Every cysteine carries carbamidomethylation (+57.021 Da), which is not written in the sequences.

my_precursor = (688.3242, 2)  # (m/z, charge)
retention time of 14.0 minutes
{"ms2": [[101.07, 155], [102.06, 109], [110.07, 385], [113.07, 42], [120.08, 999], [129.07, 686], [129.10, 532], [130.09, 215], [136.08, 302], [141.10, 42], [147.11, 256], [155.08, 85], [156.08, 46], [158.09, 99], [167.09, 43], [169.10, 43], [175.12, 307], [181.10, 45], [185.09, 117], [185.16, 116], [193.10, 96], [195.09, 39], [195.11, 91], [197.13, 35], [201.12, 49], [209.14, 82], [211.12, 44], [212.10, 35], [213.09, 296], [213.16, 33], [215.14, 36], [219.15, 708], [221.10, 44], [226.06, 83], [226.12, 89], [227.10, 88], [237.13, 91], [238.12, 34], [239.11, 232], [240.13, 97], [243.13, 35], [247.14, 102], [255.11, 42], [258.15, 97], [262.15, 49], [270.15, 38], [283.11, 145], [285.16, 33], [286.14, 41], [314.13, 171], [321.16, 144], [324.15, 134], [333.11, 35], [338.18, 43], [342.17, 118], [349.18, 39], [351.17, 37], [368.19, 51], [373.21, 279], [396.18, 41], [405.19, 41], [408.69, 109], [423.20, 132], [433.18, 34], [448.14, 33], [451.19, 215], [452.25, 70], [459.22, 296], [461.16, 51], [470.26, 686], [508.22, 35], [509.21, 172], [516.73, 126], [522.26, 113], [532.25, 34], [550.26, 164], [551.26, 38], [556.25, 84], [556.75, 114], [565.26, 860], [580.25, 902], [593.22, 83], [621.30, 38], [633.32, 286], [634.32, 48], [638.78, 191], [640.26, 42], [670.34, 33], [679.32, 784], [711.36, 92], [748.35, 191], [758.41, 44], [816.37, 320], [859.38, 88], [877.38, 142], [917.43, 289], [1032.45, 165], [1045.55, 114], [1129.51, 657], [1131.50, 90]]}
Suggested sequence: VFPDTHVACSSR
Estimated confidence: secure
Calculated mass: 1374.6350 Da | Precursor error: -0.9 ppm | Share of listed intensity explained: 54% | Backbone bonds with an ion: 11 of 11 | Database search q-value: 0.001 | Taxon: Mus musculus | Neutral mass: 1374.634 Da | Order not fixed by the main ion series: none
Peak assignments: 120.08: imm(F) | 580.25: y5 | 565.26: y10++ | 679.32: y6 | 219.15: a2 | 1129.51: y10 | 110.07: imm(H) | 816.37: y7 | 175.12: y1 | 213.09: int PD | 917.43: y8 | 239.11: int TH | 451.19: int PDTH | 638.78: y11++ | 509.21: y4 | 314.13: int PDT | 1032.45: y9 | 550.26: int PDTHV | 516.73: y9++ | 185.09: int PD-CO | 556.75: y10-H2O++ isotope | 408.69: y7++ | 247.14: b2 | 158.09: y1-NH3 | 237.13: int HV | 556.25: y10-H2O++ | 209.14: int HV-CO | 262.15: y2 | 221.10: int TH-H2O | 211.12: int TH-CO | 338.18: int THV | 349.18: y3 | 621.30: int PDTHVA | 508.22: y9-NH3++

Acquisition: Species: Mus musculus. The proteins underwent trypsin digestion. The fragmentation method was HCD, and the measurements were made on Q Exactive HF.